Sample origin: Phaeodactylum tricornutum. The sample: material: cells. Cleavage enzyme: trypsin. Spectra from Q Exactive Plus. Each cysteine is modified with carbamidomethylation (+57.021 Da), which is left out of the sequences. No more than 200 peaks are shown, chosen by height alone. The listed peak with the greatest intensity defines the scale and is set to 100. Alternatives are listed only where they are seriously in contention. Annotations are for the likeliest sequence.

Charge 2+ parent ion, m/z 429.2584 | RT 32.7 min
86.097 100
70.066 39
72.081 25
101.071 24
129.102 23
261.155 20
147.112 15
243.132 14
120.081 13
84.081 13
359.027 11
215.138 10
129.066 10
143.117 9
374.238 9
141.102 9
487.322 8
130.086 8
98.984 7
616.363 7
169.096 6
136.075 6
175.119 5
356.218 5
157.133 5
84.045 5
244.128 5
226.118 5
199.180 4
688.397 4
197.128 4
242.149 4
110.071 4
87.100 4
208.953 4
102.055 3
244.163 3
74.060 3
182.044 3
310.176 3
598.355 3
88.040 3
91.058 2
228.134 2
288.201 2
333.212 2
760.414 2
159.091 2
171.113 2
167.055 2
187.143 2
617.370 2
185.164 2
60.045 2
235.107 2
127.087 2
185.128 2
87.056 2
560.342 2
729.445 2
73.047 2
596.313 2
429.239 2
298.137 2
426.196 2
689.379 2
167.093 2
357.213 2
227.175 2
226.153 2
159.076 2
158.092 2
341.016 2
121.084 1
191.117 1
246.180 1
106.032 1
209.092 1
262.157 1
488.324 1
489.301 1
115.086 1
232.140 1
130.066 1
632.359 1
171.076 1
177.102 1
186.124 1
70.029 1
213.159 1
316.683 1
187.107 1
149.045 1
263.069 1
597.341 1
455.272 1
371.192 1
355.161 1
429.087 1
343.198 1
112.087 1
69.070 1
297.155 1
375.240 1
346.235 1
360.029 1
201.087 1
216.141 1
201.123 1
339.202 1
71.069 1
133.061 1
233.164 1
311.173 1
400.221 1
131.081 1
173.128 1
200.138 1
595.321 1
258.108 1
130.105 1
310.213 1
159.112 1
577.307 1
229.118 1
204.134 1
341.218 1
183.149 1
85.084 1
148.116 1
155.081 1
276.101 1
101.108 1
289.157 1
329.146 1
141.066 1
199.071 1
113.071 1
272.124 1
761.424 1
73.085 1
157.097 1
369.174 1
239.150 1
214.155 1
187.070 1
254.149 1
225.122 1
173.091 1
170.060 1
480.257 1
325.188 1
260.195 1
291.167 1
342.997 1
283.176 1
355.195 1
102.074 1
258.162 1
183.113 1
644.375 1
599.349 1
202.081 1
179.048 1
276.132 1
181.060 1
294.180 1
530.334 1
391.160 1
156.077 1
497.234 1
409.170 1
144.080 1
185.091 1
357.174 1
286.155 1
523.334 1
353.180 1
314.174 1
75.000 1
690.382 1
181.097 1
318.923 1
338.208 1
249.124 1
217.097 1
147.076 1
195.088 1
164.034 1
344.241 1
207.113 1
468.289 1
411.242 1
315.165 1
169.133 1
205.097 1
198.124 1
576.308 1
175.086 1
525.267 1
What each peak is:
147.11  y_1 +K
261.16  y_2 +N
374.24  y_3 +I
487.32  y_4 +I
244.16  y_4^2
616.36  y_5 +E
729.45  y_6 +L
129.07  b_2 +GA
242.15  b_3 +L
371.19  b_4 +E
129.10  y_1-18
130.09  y_1-17
244.13  y_2-17
357.21  y_3-17
598.36  y_5-18
353.18  b_4-18
101.07  a_2
214.16  a_3
343.20  a_4
157.13  internal AL-28
185.13  internal AL
199.18  internal II-28
200.14  internal IN-28
215.14  internal LE-28
225.12  internal LE-18
227.18  internal II
228.13  internal IN
243.13  internal LE
338.21  internal LEI-18
341.22  internal IIN
356.22  internal LEI
84.05  imm E-18
84.08  imm K-17
86.10  imm L/I
87.06  imm N
101.11  imm K
102.06  imm E
85.08  imm K-17 13C
87.10  imm L/I 13C
102.07  a_2 13C
130.11  y_1-18 13C
148.12  y_1 13C
216.14  internal LE-28 13C
262.16  y_2 13C
375.24  y_3 13C
488.32  y_4 13C
617.37  y_5 13C
Candidate sequences:
- GALEIINK	99%
Elemental formula: C38H68N10O12 | Calculated monoisotopic mass: 856.5018 Da | Mass error: +0.5 ppm | Matched intensity: 53% | Cleavages seen: 6 of 7 | Source protein: Phosphoribosylformylglycinamidine synthase N-terminal domain-containing protein (PTTT1_LOCUS4252, A0A8J9WZV9) | Location: 185-192 | Neutral mass: 856.502 Da | Order not fixed by the main ion series: G1-A2